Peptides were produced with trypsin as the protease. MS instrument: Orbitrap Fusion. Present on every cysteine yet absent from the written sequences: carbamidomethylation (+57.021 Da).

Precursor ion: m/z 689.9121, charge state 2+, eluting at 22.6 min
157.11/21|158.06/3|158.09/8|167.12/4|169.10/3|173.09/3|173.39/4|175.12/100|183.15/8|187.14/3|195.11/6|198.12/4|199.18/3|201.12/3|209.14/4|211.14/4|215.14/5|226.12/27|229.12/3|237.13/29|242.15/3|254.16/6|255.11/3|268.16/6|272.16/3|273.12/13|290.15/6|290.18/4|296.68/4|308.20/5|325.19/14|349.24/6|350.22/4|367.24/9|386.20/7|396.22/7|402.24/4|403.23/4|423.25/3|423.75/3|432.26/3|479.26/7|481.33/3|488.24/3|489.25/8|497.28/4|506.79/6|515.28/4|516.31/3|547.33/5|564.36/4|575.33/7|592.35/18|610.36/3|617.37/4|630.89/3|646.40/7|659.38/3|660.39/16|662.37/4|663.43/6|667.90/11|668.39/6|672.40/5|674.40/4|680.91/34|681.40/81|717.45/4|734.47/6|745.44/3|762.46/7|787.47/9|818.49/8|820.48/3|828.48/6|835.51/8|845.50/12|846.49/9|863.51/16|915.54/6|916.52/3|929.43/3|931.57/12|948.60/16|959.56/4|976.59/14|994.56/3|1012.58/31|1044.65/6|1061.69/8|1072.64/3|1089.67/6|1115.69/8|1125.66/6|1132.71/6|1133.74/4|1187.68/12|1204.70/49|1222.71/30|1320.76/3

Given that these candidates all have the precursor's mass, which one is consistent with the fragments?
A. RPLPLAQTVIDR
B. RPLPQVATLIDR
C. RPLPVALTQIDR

Pick B, RPLPQVATLIDR. Matched b and y fragment ions: 13 for A, 20 for B and 13 for C.

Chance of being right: 99%
Labelled peaks: y1-18 157.11, y1-17 158.09, internal AT 173.09, y1 175.12, internal PL-28 183.15, internal TL-28 187.14, internal PQ-28 198.12, internal ID-28 201.12, internal PL 211.14, internal TL 215.14, internal PQ 226.12, internal ID 229.12, b2-17 237.13, b2 254.16, y2-17 273.12, y2 290.15, internal PLP 308.20, internal PQV 325.19, b3-18 349.24, b3-17 350.22, b3 367.24, y3-17 386.20, internal PQVA 396.22, y3 403.23, b8-18^2 423.25, b8-17^2 423.75, b8^2 432.26, y9^2 506.79, y4 516.31, a5 564.36, b5-17 575.33, b5 592.35, internal PQVATL 610.36, y5 617.37, b6-17 674.40, parent-18^2 680.91, parent-17^2 681.40, a7 734.47, b7-17 745.44, b7 762.46, y7 787.47, a8 835.51, b8-18 845.50, b8-17 846.49, b8 863.51, y8 915.54, a9 948.60, b9-17 959.56, b9 976.59, y9-18 994.56, y9 1012.58, a10 1061.69, b10-17 1072.64, b10 1089.67, y10 1125.66, b11-17 1187.68, b11 1204.70, y11 1222.71